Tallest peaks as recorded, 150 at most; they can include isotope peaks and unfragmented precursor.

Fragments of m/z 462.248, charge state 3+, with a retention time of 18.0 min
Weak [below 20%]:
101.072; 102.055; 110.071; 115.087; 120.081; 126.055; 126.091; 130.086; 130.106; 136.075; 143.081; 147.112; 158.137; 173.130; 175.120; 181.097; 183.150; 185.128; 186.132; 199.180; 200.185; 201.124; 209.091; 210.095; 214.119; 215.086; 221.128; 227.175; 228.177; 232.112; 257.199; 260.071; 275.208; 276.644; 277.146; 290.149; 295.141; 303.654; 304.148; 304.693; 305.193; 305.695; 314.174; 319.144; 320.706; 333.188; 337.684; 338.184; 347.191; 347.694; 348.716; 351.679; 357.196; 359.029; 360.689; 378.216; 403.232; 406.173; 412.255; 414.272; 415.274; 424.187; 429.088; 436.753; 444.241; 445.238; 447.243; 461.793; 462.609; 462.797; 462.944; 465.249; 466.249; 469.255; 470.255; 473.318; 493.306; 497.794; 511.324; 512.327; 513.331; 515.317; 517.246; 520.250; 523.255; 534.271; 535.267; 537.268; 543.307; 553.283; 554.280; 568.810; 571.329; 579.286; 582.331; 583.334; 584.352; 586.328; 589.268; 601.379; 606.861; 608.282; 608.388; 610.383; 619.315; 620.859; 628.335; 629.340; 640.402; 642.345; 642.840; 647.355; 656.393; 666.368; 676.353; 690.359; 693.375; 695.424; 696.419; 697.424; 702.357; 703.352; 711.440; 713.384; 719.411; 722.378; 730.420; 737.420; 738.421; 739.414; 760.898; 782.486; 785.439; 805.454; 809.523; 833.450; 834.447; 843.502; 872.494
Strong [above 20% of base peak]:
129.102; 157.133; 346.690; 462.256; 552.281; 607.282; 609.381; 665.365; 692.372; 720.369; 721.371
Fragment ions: 120.081: imm F, 129.102: y_1-H2O, 130.086: y_1-NH3, 130.106: y_1-H2O+i, 147.112: y_1, 181.097: y_3-NH3^2, 221.128: a_2, 257.199: y_2-H2O, 275.208: y_2, 276.644: y_5^2, 277.146: y_5^2+i, 295.141: b_5-H2O^2, 304.148: b_5^2, 319.144: int(SCK), 333.188: y_6^2, 351.679: b_6-H2O^2, 360.689: b_6^2, 378.216: y_3, 406.173: int(SSCK), 447.243: y_4-H2O, 465.249: y_4, 466.249: y_4+i, 520.250: b_4, 534.271: y_5-H2O, 552.281: y_5, 553.283: y_5+i, 568.810: y_10^2, 579.286: a_5, 589.268: b_5-H2O, 607.282: b_5, 608.282: b_5+i, 642.345: y_11^2, 647.355: y_6-H2O, 665.365: y_6, 666.368: y_6+i, 692.372: a_6, 693.375: a_6+i, 702.357: b_6-H2O, 720.369: b_6, 721.371: b_6+i, 722.378: b_6+2i, 805.454: a_7, 833.450: b_7, 834.447: b_7+i
Proposed sequence: TFRDSLISSCKK, 0.99
Chemical formula: C59H101N17O19S
Monoisotopic mass: 1383.7180 Da
Backbone bonds with an ion: 10 of 11
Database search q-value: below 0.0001
Precursor neutral mass: 1383.722 Da
Order taken from the database: R3-D4
Likely interfering peptide: RACIVLEQGLKR/3 at m/z 462.61, with 175.120: y_1, 444.241: b_4, 473.318: y_4, 543.307: b_5, 601.379: y_5, 656.393: b_6, 730.420: y_6, 785.439: b_7, 843.502: y_7

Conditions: The sample under study is from Akkermansia muciniphila ATCC BAA-835. Sample details: strain: MucT (ATCC BAA-835); material: cells; medium: basal medium; treatment: vehicle control; time: 21 h. Peptides were produced with trypsin as the protease. Which instrument and fragmentation? Orbitrap Exploris 480 and HCD.